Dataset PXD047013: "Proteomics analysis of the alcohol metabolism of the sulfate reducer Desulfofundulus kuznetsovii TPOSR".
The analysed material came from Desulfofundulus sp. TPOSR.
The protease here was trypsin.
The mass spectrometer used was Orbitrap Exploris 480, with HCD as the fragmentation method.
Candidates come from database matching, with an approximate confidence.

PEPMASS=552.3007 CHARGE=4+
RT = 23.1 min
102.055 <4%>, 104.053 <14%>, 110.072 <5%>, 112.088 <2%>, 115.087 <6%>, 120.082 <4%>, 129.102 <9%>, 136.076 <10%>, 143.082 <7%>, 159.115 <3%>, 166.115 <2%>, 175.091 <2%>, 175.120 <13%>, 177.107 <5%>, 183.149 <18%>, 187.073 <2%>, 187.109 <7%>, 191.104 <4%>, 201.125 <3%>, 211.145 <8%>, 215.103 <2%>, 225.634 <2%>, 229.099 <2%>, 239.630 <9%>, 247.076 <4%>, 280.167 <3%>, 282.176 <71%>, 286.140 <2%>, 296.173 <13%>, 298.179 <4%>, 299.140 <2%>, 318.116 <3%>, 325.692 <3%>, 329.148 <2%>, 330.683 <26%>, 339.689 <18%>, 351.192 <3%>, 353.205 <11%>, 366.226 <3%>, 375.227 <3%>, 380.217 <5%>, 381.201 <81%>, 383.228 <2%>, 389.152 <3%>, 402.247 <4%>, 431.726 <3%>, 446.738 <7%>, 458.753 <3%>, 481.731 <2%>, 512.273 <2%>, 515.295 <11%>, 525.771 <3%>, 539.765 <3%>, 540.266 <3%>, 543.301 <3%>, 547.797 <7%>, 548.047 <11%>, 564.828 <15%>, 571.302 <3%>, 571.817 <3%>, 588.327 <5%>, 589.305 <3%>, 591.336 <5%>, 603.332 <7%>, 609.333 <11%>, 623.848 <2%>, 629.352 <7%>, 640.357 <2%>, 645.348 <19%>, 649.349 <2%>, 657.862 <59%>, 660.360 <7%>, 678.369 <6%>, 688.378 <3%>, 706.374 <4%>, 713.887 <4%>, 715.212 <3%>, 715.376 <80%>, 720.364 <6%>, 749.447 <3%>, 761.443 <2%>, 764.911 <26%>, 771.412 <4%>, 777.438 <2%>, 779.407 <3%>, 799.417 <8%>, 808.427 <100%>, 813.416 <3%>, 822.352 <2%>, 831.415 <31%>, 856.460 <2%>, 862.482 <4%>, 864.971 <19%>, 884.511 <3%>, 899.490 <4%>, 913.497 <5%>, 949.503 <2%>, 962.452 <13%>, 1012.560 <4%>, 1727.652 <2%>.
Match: RSHPLSVDGEVLQSIRQER
ID confidence: almost certain
Also possible: n/a
PTMs: none; Molecular formula: C92H156N32O31; Monoisotopic mass: 2205.1614 Da; Intensity explained: 69%; Protein: UPF0042 nucleotide-binding protein (SAMN02745219_00585, A0A1M6C3S6)
Peak annotations:
- imm E, 102.055
- imm H, 110.072
- imm R-NH3, 112.088
- int. SV-CO, 159.115
- y1, 175.120
- int. PL-CO, 183.149
- int. GE, 187.073
- int. SV, 187.109
- b3++, 191.104
- int. LS, 201.125
- int. PL, 211.145
- int. VD, 215.103
- b4++, 239.630
- int. PLS-H2O, 280.167
- int. GEV, 286.140
- b5++, 296.173
- int. PLS, 298.179
- b6-H2O++, 330.683
- b6++, 339.689
- a3, 353.205
- b7-H2O++, 380.217
- b3, 381.201
- b8++, 446.738
- y7++, 458.753
- int. PLSVD, 512.273
- y8++, 515.295
- b10++, 539.765
- b10++ isotope, 540.266
- p-H2O++++, 547.797
- p-NH3++++, 548.047
- y9++, 564.828
- y4-NH3, 571.302
- y4, 588.327
- b11++, 589.305
- b5, 591.336
- y16+++, 609.333
- y10++, 629.352
- y11-NH3++, 649.349
- y11++, 657.862
- b6-H2O, 660.360
- b6, 678.369
- y12-H2O++, 706.374
- y12++, 715.376
- a7, 749.447
- y13++, 764.911
- y6-NH3, 771.412
- b7, 777.438
- y14-H2O++, 799.417
- y14++, 808.427
- y15-NH3++, 856.460
- y15++, 864.971
- y16++, 913.497
- y8-NH3, 1012.560
Probable co-eluting peptide: AAMDAGWQVR/2 at m/z 552.77, with b2 143.082, b4 389.152, y3 402.247, y5 645.348, y7 831.415, y8 962.452